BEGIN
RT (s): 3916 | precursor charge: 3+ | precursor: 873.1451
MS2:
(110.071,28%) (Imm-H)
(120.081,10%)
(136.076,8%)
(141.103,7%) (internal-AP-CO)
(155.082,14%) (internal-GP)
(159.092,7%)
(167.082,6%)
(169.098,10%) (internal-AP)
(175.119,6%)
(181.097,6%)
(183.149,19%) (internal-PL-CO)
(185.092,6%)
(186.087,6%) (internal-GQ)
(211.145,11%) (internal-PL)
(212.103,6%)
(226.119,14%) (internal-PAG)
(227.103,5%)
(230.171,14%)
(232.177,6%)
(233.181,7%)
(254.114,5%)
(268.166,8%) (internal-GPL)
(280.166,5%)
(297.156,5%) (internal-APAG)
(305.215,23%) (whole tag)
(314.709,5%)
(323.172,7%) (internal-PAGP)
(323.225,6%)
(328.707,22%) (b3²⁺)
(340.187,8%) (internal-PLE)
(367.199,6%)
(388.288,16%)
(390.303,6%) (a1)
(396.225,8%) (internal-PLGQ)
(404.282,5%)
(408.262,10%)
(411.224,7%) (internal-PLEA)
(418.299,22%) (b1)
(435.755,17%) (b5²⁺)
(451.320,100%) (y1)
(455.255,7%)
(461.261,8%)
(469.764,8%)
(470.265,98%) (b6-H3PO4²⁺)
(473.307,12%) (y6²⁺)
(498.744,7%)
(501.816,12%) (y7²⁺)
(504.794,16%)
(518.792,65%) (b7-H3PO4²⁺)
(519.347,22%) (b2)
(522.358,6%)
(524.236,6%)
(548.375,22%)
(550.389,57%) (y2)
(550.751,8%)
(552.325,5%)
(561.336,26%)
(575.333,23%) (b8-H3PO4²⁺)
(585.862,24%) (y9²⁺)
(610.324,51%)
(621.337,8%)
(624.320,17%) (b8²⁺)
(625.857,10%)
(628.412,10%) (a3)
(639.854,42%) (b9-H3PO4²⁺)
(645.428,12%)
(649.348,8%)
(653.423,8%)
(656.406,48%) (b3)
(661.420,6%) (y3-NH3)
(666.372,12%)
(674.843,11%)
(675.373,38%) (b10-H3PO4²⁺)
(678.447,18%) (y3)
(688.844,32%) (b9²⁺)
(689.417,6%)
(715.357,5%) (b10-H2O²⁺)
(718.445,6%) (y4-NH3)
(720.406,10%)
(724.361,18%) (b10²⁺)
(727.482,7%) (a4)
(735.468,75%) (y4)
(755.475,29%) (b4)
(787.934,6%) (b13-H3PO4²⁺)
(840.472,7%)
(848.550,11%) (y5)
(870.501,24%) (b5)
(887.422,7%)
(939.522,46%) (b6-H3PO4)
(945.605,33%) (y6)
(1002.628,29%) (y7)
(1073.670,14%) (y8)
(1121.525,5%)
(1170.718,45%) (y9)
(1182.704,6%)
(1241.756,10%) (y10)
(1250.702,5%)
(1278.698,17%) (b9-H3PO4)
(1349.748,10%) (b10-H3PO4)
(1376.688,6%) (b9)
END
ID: [TMTpro]-LTHVDS[Phospho]PLEAPAGPLGQVK[TMTpro]
Certainty: high, 99%
Elemental formula: C102[13C]14H192N25[15N]4O36P
Monoisotopic mass: 2616.4173 Da
Precursor mass error: -1.5 ppm
Explained intensity: 74%
Backbone bonds with an ion: 16 of 18
Protein match: Extended synaptotagmin-1 (ESYT1, Q9BSJ8)
Organism: Homo sapiens
Residues the ladder does not order: S6-L8

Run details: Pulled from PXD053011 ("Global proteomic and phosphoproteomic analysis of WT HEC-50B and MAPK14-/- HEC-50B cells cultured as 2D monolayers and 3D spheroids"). In terms of species, the sample is from Homo sapiens. Sample conditions: strain: HEC-50B; material: cells; time: 12 days culture; extract: phosphopeptides (Fe-NTA enrichment); mixed conditions: wild type and MAPK14 knockout, 2D monolayer and 3D spheroid; fraction: 3. The proteins were cleaved with trypsin. For these measurements the instrument was Orbitrap Exploris 480 and fragmentation was done by HCD.